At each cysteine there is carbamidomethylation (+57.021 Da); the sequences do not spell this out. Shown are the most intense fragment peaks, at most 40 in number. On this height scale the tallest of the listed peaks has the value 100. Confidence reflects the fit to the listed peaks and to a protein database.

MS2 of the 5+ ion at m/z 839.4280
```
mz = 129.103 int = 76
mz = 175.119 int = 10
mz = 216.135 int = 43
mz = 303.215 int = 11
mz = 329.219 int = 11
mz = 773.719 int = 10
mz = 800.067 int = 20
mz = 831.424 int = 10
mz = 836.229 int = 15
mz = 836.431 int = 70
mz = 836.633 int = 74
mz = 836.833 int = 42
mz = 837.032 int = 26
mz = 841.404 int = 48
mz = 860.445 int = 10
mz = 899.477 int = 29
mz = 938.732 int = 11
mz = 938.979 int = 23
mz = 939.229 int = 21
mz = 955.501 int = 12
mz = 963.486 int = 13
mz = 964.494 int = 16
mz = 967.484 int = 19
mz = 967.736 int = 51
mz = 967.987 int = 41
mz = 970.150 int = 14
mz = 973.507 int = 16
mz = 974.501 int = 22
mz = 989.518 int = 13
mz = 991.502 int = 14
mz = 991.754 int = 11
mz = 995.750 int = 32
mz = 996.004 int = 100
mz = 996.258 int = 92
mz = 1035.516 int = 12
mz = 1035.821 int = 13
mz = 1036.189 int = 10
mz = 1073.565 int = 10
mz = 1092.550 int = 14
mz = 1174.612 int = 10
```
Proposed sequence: SKLDSQVYGDHTSQITKEHLEPNLEGLTVDEAIQNKR (60%)
Neutral mass: 4192.104 Da
Peak assignments: y1 175.119, b2 216.135, y2 303.215, b3 329.219, y8-H2O 955.501, y8 973.507

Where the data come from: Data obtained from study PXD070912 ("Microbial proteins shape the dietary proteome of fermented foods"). Experimental condition: material: tempeh; extract: SDS lysate, S-Trap tryptic peptides. Protein cleavage by trypsin. Data were collected with HCD fragmentation on Orbitrap Exploris 480.